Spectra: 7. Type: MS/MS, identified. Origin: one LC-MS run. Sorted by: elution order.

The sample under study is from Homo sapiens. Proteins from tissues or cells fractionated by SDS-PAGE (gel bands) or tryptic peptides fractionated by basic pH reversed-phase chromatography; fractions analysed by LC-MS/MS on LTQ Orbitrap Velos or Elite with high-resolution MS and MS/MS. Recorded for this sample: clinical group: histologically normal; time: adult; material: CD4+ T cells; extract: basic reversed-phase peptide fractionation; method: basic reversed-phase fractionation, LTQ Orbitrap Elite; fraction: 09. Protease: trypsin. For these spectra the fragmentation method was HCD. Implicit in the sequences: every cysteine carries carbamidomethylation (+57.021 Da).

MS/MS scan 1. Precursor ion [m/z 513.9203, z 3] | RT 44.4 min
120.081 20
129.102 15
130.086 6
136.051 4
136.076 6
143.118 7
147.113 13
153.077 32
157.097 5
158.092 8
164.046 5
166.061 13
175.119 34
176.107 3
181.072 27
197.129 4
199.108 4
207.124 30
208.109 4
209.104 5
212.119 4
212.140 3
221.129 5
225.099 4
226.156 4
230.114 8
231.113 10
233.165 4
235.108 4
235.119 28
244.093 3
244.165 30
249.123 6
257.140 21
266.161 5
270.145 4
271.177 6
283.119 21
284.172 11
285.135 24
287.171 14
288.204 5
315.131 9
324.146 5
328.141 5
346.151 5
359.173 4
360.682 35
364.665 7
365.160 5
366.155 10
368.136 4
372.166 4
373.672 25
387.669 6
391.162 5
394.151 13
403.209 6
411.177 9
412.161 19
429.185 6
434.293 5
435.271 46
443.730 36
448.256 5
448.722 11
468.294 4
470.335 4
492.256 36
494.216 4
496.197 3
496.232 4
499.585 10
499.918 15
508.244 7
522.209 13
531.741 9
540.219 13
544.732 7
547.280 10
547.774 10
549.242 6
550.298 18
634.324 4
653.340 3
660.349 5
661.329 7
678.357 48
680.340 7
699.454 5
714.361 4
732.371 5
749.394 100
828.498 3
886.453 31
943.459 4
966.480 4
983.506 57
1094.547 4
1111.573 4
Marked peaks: y1 at 175.119, y2 at 288.204, y3 at 435.271, y4 at 550.298, y5 at 678.357, y6 at 749.394, y7 at 886.453, y7++ at 443.730, y8 at 983.506, y8++ at 492.256, y9 at 1111.573, y11++ at 680.340, b1 at 181.072, b2 at 328.141, b3 at 429.185, y1-NH3 at 158.092, y2-NH3 at 271.177, y5-H2O at 660.349, y5-NH3 at 661.329, y6-NH3 at 732.371, y8-NH3 at 966.480, y9-NH3 at 1094.547, y9-H2O++ at 547.280, y9-NH3++ at 547.774, b3-H2O at 411.177, b4-NH3 at 540.219, b6-NH3++ at 387.669, b9-NH3++ at 544.732, a1 at 153.077, p-NH3+++ at 508.244, internal PH-CO at 207.124, internal HA at 209.104, internal FT-CO at 221.129, internal TQ at 230.114, internal FT-H2O at 231.113, internal PH at 235.119, internal QD at 244.093, internal FT at 249.123, internal AQD at 315.131, internal QDF at 391.162, internal PHAQD at 549.242, Imm-F at 120.081
Suggested sequence: [Carbamyl]-HFTQPHAQDFLR (99%)
Mods: carbamylation on the N-terminus; Source protein: Malonate--CoA ligase ACSF3, mitochondrial (ACSF3, Q4G176)

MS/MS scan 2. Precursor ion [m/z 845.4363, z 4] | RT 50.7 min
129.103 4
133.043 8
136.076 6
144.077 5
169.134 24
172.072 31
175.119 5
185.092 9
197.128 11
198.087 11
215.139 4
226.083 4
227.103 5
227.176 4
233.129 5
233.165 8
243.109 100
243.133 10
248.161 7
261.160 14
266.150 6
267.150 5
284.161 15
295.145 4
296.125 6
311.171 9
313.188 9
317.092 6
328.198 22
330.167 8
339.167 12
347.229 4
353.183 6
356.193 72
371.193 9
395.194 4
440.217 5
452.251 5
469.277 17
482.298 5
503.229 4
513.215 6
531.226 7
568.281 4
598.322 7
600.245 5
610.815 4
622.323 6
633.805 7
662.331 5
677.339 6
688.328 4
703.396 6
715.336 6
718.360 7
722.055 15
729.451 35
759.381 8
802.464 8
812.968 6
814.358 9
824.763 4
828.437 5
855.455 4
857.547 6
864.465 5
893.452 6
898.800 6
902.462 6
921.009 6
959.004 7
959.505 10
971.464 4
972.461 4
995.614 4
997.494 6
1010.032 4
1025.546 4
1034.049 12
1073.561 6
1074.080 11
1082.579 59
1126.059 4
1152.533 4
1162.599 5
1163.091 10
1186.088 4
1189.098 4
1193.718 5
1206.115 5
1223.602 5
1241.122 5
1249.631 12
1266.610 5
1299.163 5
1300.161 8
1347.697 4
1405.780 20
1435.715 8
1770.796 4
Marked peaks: y2 at 248.161, y7 at 729.451, y8 at 857.547, y13 at 1405.780, y13++ at 703.396, y16++ at 864.465, y17++ at 921.009, y19++ at 1034.049, y20++ at 1082.579, y20+++ at 722.055, y21++ at 1162.599, y22++ at 1206.115, y23++ at 1249.631, y24++ at 1299.163, y25++ at 1347.697, y25+++ at 898.800, b1 at 172.072, b2 at 243.109, b3 at 356.193, b4 at 469.277, b5 at 598.322, y1-H2O at 129.103, y16-H2O++ at 855.455, y19-NH3++ at 1025.546, y20-NH3++ at 1074.080, y23-NH3++ at 1241.122, b2-NH3 at 226.083, b3-NH3 at 339.167, b4-NH3 at 452.251, a1 at 144.077, a3 at 328.198, internal PV-CO at 169.134, internal SP at 185.092, internal PV at 197.128, internal TI at 215.139, internal PE at 227.103, internal IL at 227.176, internal LE at 243.133, internal SPV-H2O at 266.150, internal SPV at 284.161, internal LES at 330.167, internal SPVS at 371.193, internal PGTIL at 482.298, internal PVSSC at 531.226, internal PPELAN at 622.323, internal PELANH at 662.331, internal PDAQHK at 677.339, Imm-C(cam) at 133.043, y21++ isotope at 1163.091
Suggested sequence: [Carbamyl]-QAILESPVSSCPPELANHPDAQHKPGTILTK (99%)
Mods: carbamylation on the N-terminus; Source protein: Probable ATP-dependent RNA helicase DDX23 (DDX23, Q9BUQ8)

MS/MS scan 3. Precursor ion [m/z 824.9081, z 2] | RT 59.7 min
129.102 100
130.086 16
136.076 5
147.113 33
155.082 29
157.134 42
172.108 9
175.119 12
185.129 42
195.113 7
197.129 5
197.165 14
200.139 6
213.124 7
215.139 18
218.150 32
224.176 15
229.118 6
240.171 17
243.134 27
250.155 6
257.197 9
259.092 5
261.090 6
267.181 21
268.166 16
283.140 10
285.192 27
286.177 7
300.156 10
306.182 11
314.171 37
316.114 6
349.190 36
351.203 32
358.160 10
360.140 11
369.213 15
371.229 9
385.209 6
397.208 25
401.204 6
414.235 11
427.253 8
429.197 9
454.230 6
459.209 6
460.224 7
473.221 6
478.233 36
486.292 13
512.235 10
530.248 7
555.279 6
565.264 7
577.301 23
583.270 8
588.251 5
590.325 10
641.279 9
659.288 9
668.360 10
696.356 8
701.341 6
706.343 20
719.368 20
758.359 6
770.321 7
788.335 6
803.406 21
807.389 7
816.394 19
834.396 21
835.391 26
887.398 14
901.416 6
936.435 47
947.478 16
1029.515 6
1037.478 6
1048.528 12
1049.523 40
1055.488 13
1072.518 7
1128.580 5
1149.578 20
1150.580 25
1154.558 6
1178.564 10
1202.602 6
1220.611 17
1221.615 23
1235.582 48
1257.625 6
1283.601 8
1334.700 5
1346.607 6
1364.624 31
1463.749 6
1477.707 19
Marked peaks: y1 at 147.113, y2 at 218.150, y3 at 349.190, y4 at 478.233, y5 at 577.301, y6 at 706.343, y7 at 835.391, y8 at 936.435, y9 at 1049.523, y10 at 1178.564, y11 at 1235.582, y12 at 1364.624, y13 at 1477.707, b1 at 172.108, b2 at 285.192, b3 at 414.235, b9 at 1072.518, y1-H2O at 129.102, y1-NH3 at 130.086, y2-H2O at 200.139, y4-H2O at 460.224, y12-H2O at 1346.607, b2-H2O at 267.181, b2-NH3 at 268.166, b3-NH3 at 397.208, b4-NH3 at 454.230, b5-NH3 at 583.270, b6-NH3 at 696.356, b9-NH3 at 1055.488, b10-NH3 at 1154.558, b11-NH3 at 1283.601, a2 at 257.197, p-NH3++ at 816.394, internal LT-H2O at 197.129, internal LT at 215.139, internal EV at 229.118, internal LE at 243.134, internal EE at 259.092, internal EM at 261.090, internal LEG at 300.156, internal EGE at 316.114, internal EEV at 358.160, internal TEE at 360.140, internal GELT at 401.204, internal LEGE at 429.197, internal TEEV at 459.209, internal ELTE at 473.221
Suggested sequence: [Carbamyl]-KLEGELTEEVEMAK (99%)
Mods: carbamylation on the N-terminus; Source protein: Structural maintenance of chromosomes protein 1A (SMC1A, Q14683)

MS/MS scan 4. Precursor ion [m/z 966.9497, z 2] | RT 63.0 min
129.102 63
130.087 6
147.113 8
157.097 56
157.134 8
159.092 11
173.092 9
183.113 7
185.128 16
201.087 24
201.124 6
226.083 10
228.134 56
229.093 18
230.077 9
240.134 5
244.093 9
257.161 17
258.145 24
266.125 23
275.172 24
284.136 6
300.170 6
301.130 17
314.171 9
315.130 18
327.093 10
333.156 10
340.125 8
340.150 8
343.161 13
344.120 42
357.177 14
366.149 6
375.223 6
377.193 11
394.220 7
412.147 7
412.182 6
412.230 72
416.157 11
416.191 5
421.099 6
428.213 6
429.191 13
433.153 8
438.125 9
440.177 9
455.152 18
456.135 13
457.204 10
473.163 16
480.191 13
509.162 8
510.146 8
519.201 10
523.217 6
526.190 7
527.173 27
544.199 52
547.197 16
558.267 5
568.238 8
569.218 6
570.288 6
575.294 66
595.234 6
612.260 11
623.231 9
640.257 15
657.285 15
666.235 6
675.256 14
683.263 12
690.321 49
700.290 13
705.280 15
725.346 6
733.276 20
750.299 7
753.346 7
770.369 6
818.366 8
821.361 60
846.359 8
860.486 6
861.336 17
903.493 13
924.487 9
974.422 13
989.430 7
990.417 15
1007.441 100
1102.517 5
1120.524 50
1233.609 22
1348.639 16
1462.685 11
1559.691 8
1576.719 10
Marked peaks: y1 at 147.113, y2 at 275.172, y3 at 412.230, y4 at 575.294, y5 at 690.321, y6 at 821.361, y7 at 1007.441, y8 at 1120.524, y9 at 1233.609, y10 at 1348.639, y11 at 1462.685, y12 at 1576.719, b1 at 157.097, b2 at 228.134, b3 at 357.177, b6 at 700.290, y1-NH3 at 130.087, y2-H2O at 257.161, y2-NH3 at 258.145, y3-H2O at 394.220, y4-NH3 at 558.267, y7-H2O at 989.430, y7-NH3 at 990.417, y8-H2O at 1102.517, y12-NH3 at 1559.691, b5-NH3 at 568.238, b6-NH3 at 683.263, a1 at 129.102, internal AE-CO at 173.092, internal AE at 201.087, internal EN-H2O at 226.083, internal NN at 229.093, internal ND at 230.077, internal EN at 244.093, internal HQ at 266.125, internal LW at 300.170, internal YH at 301.130, internal AEN at 315.130, internal NDL at 343.161, internal NND at 344.120, internal DYH at 416.157, internal YHQ at 429.191, internal WMD at 433.153, internal NNDL at 457.204, internal ENND at 473.163, internal MDYH at 547.197, Imm-W at 159.092
Suggested sequence: [Carbamyl]-IAENNDLLWMDYHQK (99%)
Mods: carbamylation on the N-terminus; Source protein: Myc box-dependent-interacting protein 1 (BIN1, O00499)

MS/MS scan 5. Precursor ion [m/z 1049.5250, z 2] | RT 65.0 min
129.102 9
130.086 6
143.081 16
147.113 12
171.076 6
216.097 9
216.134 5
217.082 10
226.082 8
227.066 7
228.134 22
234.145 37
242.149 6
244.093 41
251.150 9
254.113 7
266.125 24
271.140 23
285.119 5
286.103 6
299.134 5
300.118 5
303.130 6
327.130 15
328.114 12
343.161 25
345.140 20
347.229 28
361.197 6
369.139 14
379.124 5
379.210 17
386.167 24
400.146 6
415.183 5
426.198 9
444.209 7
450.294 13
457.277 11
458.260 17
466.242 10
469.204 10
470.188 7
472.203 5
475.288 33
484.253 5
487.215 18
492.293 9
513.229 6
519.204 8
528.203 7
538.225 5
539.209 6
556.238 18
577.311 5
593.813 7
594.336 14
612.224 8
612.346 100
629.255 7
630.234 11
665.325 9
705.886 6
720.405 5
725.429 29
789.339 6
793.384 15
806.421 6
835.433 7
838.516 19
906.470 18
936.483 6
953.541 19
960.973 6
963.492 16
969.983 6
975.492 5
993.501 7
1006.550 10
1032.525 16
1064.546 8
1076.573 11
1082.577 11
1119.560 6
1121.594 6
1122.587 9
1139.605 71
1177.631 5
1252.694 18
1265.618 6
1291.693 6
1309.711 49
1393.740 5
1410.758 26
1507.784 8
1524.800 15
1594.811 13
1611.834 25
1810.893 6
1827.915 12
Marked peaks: y1 at 147.113, y2 at 234.145, y3 at 347.229, y4 at 475.288, y5 at 612.346, y6 at 725.429, y7 at 838.516, y8 at 953.541, y9 at 1082.577, y10 at 1139.605, y11 at 1252.694, y12 at 1309.711, y13 at 1410.758, y13++ at 705.886, y14 at 1524.800, y15 at 1611.834, y15++ at 806.421, y17 at 1827.915, b1 at 143.081, b2 at 271.140, b3 at 386.167, b4 at 487.215, b7 at 789.339, y1-H2O at 129.102, y1-NH3 at 130.086, y2-H2O at 216.134, y4-H2O at 457.277, y4-NH3 at 458.260, y5-H2O at 594.336, y10-H2O at 1121.594, y10-NH3 at 1122.587, y12-H2O at 1291.693, y13-NH3 at 1393.740, y14-NH3 at 1507.784, y15-NH3 at 1594.811, y17-NH3 at 1810.893, b2-NH3 at 254.113, b3-NH3 at 369.139, b4-H2O at 469.204, b4-NH3 at 470.188, b5-H2O at 556.238, internal NT at 216.097, internal DT at 217.082, internal GLG at 228.134, internal QL at 242.149, internal QD at 244.093, internal IH at 251.150, internal HQ at 266.125, internal TSN-H2O at 285.119, internal TSN at 303.130, internal QDT-H2O at 327.130, internal QDT at 345.140, internal IHQ at 379.210, internal LGED at 415.183, internal HQLS at 466.242, internal IIHQ at 492.293
Suggested sequence: [Carbamyl]-VQDTSNTGLGEDIIHQLSK (99%)
Mods: carbamylation on the N-terminus; Source protein: WD repeat-containing protein 75 (WDR75, Q8IWA0)

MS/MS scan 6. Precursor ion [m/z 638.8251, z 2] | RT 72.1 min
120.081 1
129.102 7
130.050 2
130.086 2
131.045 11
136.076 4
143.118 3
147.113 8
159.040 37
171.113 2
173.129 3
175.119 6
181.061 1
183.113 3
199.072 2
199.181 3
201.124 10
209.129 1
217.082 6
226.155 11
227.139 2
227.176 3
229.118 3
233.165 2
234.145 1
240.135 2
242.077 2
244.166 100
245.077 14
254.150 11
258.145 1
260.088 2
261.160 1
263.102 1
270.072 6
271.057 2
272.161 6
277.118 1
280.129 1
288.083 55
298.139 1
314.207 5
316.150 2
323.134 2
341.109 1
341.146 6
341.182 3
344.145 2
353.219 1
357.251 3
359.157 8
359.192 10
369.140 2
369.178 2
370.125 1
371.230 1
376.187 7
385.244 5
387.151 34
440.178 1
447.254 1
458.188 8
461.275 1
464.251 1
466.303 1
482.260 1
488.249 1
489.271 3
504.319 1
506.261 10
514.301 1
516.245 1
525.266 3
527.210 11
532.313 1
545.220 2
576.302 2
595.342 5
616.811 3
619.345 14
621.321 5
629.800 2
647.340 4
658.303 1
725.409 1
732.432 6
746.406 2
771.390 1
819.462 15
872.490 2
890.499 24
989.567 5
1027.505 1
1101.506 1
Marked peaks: y1 at 147.113, y2 at 244.166, y3 at 359.192, y4 at 506.261, y5 at 619.345, y6 at 732.432, y7 at 819.462, y8 at 890.499, y9 at 989.567, b1 at 159.040, b2 at 288.083, b3 at 387.151, b4 at 458.188, b5 at 545.220, b6 at 658.303, b7 at 771.390, y1-H2O at 129.102, y1-NH3 at 130.086, y2-H2O at 226.155, y2-NH3 at 227.139, y3-H2O at 341.182, y4-H2O at 488.249, y8-H2O at 872.490, b2-H2O at 270.072, b3-H2O at 369.140, b4-H2O at 440.178, b5-H2O at 527.210, a1 at 131.045, a2 at 260.088, a3 at 359.157, internal VA-CO at 143.118, internal VA at 171.113, internal SL-CO at 173.129, internal SL-H2O at 183.113, internal LL-CO at 199.181, internal SL at 201.124, internal LL at 227.176, internal EV at 229.118, internal LF-CO at 233.165, internal VAS-H2O at 240.135, internal ASL-H2O at 254.150, internal VAS at 258.145, internal LF at 261.160, internal FD at 263.102, internal ASL at 272.161, internal SLL at 314.207, internal VASL at 371.230, internal LFD at 376.187, internal ASLL at 385.244, internal SLLF at 461.275, internal LLFD at 489.271, Imm-F at 120.081
Suggested sequence: [Carbamyl]-DEVASLLFDPK (99%)
Mods: carbamylation on the N-terminus; Source protein: HEAT repeat-containing protein 1 (HEATR1, Q9H583)

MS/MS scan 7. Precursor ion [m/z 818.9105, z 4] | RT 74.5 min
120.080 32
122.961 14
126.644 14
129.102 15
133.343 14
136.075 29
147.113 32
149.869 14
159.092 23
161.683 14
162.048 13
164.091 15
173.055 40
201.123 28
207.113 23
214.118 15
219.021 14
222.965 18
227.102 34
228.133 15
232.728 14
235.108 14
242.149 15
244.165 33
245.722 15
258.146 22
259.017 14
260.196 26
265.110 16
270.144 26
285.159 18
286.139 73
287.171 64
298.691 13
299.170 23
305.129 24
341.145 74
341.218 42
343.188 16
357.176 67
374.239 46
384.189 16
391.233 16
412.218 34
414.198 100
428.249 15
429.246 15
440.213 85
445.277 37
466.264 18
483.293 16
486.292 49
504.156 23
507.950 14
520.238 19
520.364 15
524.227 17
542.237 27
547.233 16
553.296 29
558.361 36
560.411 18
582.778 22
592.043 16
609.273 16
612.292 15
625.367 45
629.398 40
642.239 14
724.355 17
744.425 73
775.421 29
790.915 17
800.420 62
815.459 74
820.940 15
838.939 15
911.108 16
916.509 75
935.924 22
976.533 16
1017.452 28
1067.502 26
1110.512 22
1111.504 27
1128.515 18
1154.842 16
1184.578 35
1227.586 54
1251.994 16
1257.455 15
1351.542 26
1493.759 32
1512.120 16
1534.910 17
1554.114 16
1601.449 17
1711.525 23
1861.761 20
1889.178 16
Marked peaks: y1 at 147.113, y2 at 260.196, y3 at 374.239, y4 at 445.277, y5 at 558.361, y6 at 629.398, y7 at 744.425, y8 at 815.459, y9 at 916.509, y14 at 1493.759, b3 at 429.246, b5 at 625.367, b6+++ at 228.133, b10 at 1128.515, b11 at 1227.586, y1-H2O at 129.102, y4-NH3 at 428.249, b3-NH3 at 412.218, b10-H2O at 1110.512, internal LAN at 299.170, internal PEN at 341.145, internal VPEN at 440.213, internal PENVL at 553.296, Imm-F at 120.080
Suggested sequence: [Carbamyl]-KKEPVGDDESVPENVLSFDDLTADALANLK (98%)
Mods: carbamylation on the N-terminus; Source protein: Serine--tRNA ligase, cytoplasmic (SARS1, P49591)